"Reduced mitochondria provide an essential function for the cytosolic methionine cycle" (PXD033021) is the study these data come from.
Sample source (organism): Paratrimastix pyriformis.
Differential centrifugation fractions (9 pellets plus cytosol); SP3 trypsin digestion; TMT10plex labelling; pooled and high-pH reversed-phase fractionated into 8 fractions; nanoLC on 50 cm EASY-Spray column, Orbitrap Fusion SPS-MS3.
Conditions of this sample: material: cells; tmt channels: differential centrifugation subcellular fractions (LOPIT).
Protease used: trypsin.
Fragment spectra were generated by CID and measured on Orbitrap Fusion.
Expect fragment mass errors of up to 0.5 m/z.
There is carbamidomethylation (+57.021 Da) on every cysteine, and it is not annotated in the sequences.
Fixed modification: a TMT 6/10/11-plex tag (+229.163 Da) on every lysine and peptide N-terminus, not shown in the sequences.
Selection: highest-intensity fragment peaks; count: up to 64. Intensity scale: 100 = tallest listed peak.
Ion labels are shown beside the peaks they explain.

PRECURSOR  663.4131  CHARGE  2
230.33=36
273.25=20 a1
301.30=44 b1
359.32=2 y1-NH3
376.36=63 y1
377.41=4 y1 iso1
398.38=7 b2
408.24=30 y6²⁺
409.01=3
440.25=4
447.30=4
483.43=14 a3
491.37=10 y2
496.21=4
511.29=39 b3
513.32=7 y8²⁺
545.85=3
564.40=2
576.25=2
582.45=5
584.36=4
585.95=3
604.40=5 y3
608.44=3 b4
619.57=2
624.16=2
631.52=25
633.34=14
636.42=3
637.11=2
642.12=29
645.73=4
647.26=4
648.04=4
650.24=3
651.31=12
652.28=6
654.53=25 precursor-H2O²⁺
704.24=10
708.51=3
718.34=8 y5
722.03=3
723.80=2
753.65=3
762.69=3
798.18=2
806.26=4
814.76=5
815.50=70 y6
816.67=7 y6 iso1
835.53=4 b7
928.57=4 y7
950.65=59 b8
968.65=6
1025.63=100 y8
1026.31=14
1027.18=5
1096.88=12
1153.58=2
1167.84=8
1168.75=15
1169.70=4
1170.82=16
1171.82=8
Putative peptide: APLPGGLDK
Match probability: 0.99
Elemental formula: C55[13C]8H106N12[15N]2O16
Calculated mass: 1324.8120 Da
Backbone bonds with an ion: 7 of 8
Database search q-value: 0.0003
Protein's organism: Paratrimastix pyriformis
Precursor neutral mass: 1324.812 Da
Order not shown by the fragments: none